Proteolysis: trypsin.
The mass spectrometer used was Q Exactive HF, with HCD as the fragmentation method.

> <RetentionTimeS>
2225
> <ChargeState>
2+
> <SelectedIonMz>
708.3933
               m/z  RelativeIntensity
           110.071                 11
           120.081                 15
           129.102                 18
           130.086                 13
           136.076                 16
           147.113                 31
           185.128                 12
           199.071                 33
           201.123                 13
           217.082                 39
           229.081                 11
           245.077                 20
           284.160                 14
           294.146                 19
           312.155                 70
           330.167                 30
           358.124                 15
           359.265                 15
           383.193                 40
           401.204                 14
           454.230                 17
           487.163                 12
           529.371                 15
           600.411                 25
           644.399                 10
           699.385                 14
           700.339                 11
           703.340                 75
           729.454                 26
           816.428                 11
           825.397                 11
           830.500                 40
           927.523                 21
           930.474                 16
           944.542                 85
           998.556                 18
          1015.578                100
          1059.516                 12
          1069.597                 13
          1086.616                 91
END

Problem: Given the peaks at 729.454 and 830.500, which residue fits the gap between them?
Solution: Taking the difference yields 101.046, in agreement with threonine (T), residue mass 101.048.

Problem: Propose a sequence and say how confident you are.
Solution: ESIAANTEAGLLVK
Estimated confidence: 99%

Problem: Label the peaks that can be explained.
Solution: y(1)-H2O (129.102); y(1)-NH3 (130.086); y(1) (147.113); int IA (185.128); b(2)-H2O (199.071); int SI (201.123); b(2) (217.082); b(3)-H2O (312.155); b(3) (330.167); y(3) (359.265); b(4)-H2O (383.193); b(4) (401.204); b(5)-H2O (454.230); y(5) (529.371); y(6) (600.411); p-H2O²⁺ (699.385); y(7) (729.454); y(8) (830.500); y(9)-NH3 (927.523); y(9) (944.542); y(10)-NH3 (998.556); y(10) (1015.578); y(11)-NH3 (1069.597); y(11) (1086.616)

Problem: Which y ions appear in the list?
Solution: y1, y3, y5, y6, y7, y8, y9, y10 and y11.

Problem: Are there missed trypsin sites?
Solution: It has none.